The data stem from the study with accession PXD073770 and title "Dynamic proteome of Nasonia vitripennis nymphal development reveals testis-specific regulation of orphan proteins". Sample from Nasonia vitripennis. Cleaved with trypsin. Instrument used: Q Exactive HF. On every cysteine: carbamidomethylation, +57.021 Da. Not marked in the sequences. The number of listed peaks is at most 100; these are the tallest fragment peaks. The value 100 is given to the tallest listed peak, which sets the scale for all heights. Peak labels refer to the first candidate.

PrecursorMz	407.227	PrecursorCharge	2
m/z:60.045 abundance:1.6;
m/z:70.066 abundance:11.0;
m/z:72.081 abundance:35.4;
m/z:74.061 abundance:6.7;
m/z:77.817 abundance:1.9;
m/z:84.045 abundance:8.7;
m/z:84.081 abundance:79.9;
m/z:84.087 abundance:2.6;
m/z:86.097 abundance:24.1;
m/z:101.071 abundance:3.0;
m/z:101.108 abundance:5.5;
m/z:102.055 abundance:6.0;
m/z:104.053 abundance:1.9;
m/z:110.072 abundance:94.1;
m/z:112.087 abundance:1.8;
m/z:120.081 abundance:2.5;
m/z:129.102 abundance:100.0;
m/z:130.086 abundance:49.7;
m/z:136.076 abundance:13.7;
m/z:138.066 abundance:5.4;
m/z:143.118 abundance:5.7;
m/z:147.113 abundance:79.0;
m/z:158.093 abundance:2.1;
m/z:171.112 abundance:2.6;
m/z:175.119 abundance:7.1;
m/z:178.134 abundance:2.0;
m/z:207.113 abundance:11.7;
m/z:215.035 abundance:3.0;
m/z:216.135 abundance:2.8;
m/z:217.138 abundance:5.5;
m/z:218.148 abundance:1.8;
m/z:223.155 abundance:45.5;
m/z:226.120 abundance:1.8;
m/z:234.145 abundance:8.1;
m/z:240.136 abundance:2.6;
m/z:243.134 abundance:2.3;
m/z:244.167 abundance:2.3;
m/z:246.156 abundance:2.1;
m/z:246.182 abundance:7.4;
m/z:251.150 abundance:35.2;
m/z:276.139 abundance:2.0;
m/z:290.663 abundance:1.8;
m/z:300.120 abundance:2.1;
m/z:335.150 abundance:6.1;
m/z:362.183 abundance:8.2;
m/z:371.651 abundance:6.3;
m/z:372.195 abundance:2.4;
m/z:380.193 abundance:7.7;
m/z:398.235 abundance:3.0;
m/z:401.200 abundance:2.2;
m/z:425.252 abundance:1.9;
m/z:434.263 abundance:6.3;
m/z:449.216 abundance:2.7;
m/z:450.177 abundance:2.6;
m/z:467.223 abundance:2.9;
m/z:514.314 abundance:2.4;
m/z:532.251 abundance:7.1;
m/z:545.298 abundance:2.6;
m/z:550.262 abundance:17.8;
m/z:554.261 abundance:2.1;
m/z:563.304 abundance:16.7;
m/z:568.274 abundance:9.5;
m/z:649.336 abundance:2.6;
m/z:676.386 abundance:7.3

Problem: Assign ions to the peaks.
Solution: 147.11: y1 +K | 246.18: y2 +V | 434.26: y4 +ST | 563.30: y5 +E | 676.39: y6 +I | 251.15: b2 +HI | 380.19: b3 +E | 467.22: b4 +S | 568.27: b5 +T | 129.10: y1-H2O | 130.09: y1-NH3 | 545.30: y5-H2O | 362.18: b3-H2O | 449.22: b4-H2O | 550.26: b5-H2O | 649.34: b6-H2O | 223.16: a2 | 243.13: internal IE | 60.05: imm(S) | 72.08: imm(V) | 74.06: imm(T) | 84.05: imm(E-H2O) | 84.08: imm(K-NH3) | 86.10: imm(L/I) | 101.11: imm(K) | 102.06: imm(E) | 110.07: imm(H)

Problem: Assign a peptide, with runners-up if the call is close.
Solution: HIESTVK [almost certain]